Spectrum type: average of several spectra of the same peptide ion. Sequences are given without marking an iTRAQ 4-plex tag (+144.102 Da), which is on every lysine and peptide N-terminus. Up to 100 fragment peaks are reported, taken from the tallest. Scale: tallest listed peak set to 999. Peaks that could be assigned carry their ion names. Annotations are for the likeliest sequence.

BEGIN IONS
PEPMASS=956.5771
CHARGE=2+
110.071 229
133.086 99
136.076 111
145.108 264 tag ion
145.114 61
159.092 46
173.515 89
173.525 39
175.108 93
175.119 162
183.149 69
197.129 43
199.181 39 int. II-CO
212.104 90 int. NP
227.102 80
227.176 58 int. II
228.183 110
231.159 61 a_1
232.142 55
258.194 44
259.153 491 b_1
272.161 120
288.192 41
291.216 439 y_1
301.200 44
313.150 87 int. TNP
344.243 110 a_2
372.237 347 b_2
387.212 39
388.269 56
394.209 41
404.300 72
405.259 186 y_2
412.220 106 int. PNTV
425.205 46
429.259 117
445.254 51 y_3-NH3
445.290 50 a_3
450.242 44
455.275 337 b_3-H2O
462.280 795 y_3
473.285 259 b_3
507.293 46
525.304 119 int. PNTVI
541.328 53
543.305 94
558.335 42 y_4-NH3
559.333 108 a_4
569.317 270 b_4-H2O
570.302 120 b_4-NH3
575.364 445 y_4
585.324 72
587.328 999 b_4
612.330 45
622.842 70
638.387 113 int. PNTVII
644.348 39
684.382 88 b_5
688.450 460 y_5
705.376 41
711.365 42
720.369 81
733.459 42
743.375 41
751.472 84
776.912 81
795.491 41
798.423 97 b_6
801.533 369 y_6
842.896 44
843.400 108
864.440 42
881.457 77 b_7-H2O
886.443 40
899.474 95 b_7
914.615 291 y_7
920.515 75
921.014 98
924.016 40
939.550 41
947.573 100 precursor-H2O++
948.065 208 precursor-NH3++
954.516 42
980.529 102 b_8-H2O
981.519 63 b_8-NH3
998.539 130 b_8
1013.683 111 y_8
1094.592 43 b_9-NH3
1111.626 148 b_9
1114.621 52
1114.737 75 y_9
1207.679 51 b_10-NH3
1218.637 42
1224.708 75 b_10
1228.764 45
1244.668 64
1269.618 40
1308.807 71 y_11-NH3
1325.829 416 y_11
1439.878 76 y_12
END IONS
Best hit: NLTNPNTVIILIGNK
Confidence: 99%
Modified residues: only the fixed ones
Explained intensity: 72%
Order taken from the database: none

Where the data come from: Source species: Plasmodium falciparum. Fragmentation | HCD.